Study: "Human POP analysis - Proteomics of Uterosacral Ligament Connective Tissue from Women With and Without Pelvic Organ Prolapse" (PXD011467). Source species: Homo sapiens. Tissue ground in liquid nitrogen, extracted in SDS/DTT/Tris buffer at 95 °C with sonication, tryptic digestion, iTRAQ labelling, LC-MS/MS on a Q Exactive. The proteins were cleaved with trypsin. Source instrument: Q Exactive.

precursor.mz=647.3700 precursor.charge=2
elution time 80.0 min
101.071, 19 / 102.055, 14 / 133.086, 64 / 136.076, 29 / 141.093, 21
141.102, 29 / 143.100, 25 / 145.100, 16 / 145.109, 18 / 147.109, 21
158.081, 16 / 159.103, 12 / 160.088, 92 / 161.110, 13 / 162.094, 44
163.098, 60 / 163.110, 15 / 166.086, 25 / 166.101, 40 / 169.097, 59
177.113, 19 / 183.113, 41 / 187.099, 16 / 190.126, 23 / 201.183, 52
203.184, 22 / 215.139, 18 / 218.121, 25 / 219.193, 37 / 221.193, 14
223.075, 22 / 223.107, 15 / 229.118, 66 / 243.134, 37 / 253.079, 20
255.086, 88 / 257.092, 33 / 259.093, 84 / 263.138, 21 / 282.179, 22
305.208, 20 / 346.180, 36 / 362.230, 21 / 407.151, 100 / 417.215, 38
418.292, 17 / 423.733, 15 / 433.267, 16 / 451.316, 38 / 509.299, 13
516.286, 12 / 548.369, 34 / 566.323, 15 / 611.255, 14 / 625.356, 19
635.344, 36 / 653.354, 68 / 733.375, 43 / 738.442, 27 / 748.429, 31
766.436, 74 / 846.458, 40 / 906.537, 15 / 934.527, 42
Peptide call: [+304.2054]-GFGSLPALEV (prob. 99%)
Elemental formula: C53[13C]7H96N13[15N]O17
Share of listed intensity explained: 21%
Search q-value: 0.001
From protein: Ras suppressor protein 1 (RSU1, Q15404)
Residues: 104-113
Taxon: Homo sapiens
Precursor neutral mass: 1292.725 Da
Order not shown by the fragments: P6-A7, L8-V10
Fragment assignments: [(102.06, "imm E"), (229.12, "y2-18"), (362.23, "b1"), (509.30, "b2"), (566.32, "b3"), (625.36, "a4"), (635.34, "b4-18"), (653.35, "b4"), (738.44, "a5"), (748.43, "b5-18"), (766.44, "b5"), (906.54, "a7"), (934.53, "b7")]